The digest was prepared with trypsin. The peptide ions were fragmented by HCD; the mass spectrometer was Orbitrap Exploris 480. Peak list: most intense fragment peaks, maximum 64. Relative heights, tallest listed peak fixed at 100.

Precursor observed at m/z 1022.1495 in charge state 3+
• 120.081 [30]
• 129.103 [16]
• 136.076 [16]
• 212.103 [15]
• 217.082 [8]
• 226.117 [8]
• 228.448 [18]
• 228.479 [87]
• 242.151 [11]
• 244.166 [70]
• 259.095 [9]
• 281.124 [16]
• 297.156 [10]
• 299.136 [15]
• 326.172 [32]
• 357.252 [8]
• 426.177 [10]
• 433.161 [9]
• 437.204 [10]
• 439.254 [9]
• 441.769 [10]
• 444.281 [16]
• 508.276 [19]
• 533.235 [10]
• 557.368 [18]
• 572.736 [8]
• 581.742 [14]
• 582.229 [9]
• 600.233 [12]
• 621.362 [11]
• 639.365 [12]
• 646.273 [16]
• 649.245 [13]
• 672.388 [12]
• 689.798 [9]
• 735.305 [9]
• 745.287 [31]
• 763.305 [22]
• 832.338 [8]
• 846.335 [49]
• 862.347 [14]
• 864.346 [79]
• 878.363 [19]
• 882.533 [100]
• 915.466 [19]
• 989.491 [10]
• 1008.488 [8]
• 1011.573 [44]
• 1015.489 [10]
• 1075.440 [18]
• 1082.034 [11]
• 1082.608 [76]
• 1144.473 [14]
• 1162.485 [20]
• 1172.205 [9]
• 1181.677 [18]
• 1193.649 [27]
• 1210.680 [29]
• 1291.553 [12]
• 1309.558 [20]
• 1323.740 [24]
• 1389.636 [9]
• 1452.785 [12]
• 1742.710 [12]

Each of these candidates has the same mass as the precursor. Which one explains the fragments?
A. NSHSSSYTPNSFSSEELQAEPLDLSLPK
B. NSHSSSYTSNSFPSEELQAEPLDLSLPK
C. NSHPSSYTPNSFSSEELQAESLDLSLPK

Candidate A. Matched fragment ions of the b and y series: 20 for A, 16 for B and 5 for C.

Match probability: 99%
Interpreted peaks: 244.166 = y2, 357.252 = y3, 444.281 = y4, 557.368 = y5, 672.388 = y6, 882.533 = y8, 441.769 = y8++, 1011.573 = y9, 1082.608 = y10, 1210.680 = y11, 1323.740 = y12, 1452.785 = y13, 426.177 = b4, 600.233 = b6, 763.305 = b7, 864.346 = b8, 1075.440 = b10, 1162.485 = b11, 581.742 = b11++, 1309.558 = b12, 129.103 = y1-H2O, 1193.649 = y11-NH3, 582.229 = b6-H2O, 745.287 = b7-H2O, 846.335 = b8-H2O, 1144.473 = b11-H2O, 572.736 = b11-H2O++, 1291.553 = b12-H2O, 646.273 = b12-H2O++, 689.798 = b13-H2O++, 862.347 = b16-H2O++, 735.305 = a7, 212.103 = internal-PN, 217.082 = internal-SE, 242.151 = internal-LQ, 259.095 = internal-EE, 281.124 = internal-PNS-H2O, 299.136 = internal-PNS, 326.172 = internal-PLD, 439.254 = internal-PLDL, 533.235 = internal-PNSFS, 120.081 = imm(F), 136.076 = imm(Y)